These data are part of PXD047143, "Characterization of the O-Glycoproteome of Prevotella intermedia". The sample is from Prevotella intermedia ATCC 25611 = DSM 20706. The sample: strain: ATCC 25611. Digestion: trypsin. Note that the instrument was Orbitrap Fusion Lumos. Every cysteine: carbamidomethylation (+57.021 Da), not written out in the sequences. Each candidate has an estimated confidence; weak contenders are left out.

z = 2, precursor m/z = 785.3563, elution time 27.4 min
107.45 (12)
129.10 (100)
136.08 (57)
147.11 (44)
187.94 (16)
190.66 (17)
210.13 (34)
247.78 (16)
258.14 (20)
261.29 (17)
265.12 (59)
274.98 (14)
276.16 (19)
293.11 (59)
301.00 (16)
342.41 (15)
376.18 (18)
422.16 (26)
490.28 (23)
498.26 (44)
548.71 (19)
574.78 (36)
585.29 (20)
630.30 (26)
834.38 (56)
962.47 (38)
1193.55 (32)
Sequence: YEEWKDNDTLEK
How sure: 99%
Alternatives: nothing close
Modifications: none
Error: -0.9 ppm
Share of listed intensity explained: 66%
Bonds covered: 7 of 11
Measured neutral mass: 1568.698 Da
Termini: one end was not made by the enzyme
Fragment matches: 129.10 -> y1-H2O+, 136.08 -> immonium Y, 147.11 -> y1+, 258.14 -> y2-H2O+, 265.12 -> a2+, 276.16 -> y2+, 293.11 -> b2+, 422.16 -> b3+, 490.28 -> y4+, 574.78 -> y9++, 630.30 -> y10-H2O++, 834.38 -> y7+, 962.47 -> y8+